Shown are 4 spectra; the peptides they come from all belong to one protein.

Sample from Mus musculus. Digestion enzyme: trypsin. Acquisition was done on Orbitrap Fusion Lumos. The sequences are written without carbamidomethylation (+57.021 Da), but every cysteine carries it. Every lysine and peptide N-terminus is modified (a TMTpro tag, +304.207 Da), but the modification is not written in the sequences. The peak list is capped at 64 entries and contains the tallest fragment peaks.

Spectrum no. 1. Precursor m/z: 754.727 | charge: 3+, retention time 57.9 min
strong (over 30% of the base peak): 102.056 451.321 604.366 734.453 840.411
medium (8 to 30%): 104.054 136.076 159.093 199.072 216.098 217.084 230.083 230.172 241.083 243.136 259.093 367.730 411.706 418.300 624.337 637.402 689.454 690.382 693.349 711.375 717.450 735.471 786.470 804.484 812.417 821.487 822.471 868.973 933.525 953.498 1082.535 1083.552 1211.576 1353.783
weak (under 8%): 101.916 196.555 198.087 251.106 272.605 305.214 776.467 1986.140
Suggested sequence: SMTSELEEMVSPWK 0.99
What each peak is: 102.056 imm. E | 104.054 imm. M | 159.093 imm. W | 199.072 internal SE-18 | 217.084 internal SE | 241.083 internal EE-18 | 243.136 internal EL | 259.093 internal EE | 305.214 intact tag | 367.730 y3(2+) | 451.321 y1 | 624.337 b3 | 637.402 y2 | 711.375 b4 | 734.453 y3 | 812.417 a5 | 821.487 y4 | 840.411 b5 | 953.498 b6 | 1082.535 b7 | 1211.576 b8

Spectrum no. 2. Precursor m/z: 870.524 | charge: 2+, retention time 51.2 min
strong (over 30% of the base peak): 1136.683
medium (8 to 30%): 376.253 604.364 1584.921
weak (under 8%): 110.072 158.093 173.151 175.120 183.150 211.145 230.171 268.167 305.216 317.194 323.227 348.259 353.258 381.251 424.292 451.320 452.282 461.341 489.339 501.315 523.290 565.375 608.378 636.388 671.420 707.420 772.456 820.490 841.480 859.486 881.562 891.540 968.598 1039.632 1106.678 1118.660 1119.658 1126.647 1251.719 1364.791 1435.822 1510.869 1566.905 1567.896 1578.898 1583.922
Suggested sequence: ALDPASPLGLALAAR 0.99
What each peak is: 158.093 y1-17 | 175.120 y1 | 183.150 internal PL-28 | 211.145 internal PL | 268.167 internal PLG | 305.216 intact tag | 317.194 y3 | 348.259 a1 | 376.253 b1 | 381.251 internal PLGL | 461.341 a2 | 489.339 b2 | 501.315 y5 | 523.290 internal PASPLG | 565.375 internal PLGLAL | 604.364 b3 | 671.420 y7 | 772.456 b5 | 841.480 b6-18 | 859.486 b6 | 881.562 y9 | 968.598 y10 | 1039.632 y11 | 1118.660 y12-18 | 1119.658 y12-17 | 1126.647 b9 | 1136.683 y12 | 1251.719 y13 | 1364.791 y14

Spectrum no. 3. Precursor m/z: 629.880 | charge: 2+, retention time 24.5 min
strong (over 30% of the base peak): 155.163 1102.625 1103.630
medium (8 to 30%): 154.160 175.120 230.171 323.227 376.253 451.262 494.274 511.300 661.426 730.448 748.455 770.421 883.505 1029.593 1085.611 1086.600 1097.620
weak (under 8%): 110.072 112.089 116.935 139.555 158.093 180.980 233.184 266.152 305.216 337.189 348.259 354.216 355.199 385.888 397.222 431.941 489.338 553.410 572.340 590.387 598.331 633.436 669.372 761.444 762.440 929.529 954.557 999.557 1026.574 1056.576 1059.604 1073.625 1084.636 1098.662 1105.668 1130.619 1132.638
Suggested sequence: ALTASPPAAR 0.99
What each peak is: 112.089 imm. R-17 | 158.093 y1-17 | 175.120 y1 | 266.152 internal PPA | 305.216 intact tag | 337.189 internal PPAA | 348.259 a1 | 376.253 b1 | 397.222 y4-17 | 489.338 b2 | 494.274 y5-17 | 511.300 y5 | 590.387 b3 | 598.331 y6 | 661.426 b4 | 669.372 y7 | 730.448 b5-18 | 748.455 b5 | 770.421 y8 | 883.505 y9 | 1084.636 b9

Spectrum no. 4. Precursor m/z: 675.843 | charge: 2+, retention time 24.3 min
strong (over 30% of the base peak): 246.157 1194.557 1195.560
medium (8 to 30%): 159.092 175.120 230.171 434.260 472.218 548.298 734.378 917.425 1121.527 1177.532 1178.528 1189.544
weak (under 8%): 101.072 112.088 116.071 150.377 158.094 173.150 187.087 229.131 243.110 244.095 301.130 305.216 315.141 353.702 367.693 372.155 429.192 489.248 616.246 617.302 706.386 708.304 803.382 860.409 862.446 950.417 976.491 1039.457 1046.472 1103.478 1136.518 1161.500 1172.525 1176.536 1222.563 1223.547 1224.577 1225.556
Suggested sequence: EGGWQNEAR 0.99
What each peak is: 101.072 imm. Q | 112.088 imm. R-17 | 158.094 y1-17 | 159.092 imm. W | 175.120 y1 | 229.131 y2-17 | 246.157 y2 | 301.130 internal GGW | 305.216 intact tag | 372.155 internal QNE | 429.192 internal WQN | 434.260 b1 | 472.218 y4-17 | 489.248 y4 | 548.298 b3 | 617.302 y5 | 706.386 a4 | 734.378 b4 | 803.382 y6 | 860.409 y7 | 862.446 b5 | 917.425 y8 | 976.491 b6

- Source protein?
  SH3 and multiple ankyrin repeat domains protein 1 (Shank1, D3YZU1).